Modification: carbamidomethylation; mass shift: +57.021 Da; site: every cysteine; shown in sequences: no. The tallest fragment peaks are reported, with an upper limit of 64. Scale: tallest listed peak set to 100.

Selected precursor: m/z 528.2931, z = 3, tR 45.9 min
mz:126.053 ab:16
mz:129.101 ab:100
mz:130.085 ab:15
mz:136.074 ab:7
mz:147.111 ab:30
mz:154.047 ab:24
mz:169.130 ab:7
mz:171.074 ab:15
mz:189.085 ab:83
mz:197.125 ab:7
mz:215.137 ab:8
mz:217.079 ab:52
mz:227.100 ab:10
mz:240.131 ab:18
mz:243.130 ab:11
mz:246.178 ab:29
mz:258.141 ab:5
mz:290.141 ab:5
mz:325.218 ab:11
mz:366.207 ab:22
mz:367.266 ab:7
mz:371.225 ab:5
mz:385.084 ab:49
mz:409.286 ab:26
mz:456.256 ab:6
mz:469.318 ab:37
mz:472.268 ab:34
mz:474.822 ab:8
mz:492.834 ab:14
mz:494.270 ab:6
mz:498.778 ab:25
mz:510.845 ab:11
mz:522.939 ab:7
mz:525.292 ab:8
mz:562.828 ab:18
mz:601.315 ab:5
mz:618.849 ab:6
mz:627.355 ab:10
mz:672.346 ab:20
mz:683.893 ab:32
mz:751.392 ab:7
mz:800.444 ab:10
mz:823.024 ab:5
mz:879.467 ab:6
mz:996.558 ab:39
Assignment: SELEKPVKAEPEVK
Confidence: high
Molecular formula: C70H119N17O24 | Calculated monoisotopic mass: 1581.8614 Da | Share of listed intensity explained: 68% | Bonds covered: 10 of 13 | Order not shown by the fragments: S1-E2, P6-V7, P11-E12
Peak identities:
- 147.111: y1 +K
- 246.178: y2 +V
- 472.268: y4 +PE
- 601.315: y5 +E
- 672.346: y6 +A
- 800.444: y7 +K
- 996.558: y9 +PV
- 498.778: y9++
- 562.828: y10++ +K
- 627.355: y11++ +E
- 683.893: y12++ +L
- 217.079: b2 +SE
- 456.256: b8++
- 129.101: y1-H2O
- 130.085: y1-NH3
- 618.849: y11-NH3++
- 189.085: a2
- 169.130: internal-PV-CO
- 197.125: internal-PV
- 215.137: internal-EL-CO
- 227.100: internal-EP
- 240.131: internal-EK-H2O
- 243.130: internal-EL
- 258.141: internal-EK
- 325.218: internal-KPV
- 371.225: internal-LEK

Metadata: Recorded for this sample: organism: Nicotiana benthamiana. Proteolysis: trypsin. Measured on Orbitrap Exploris 480 (HCD).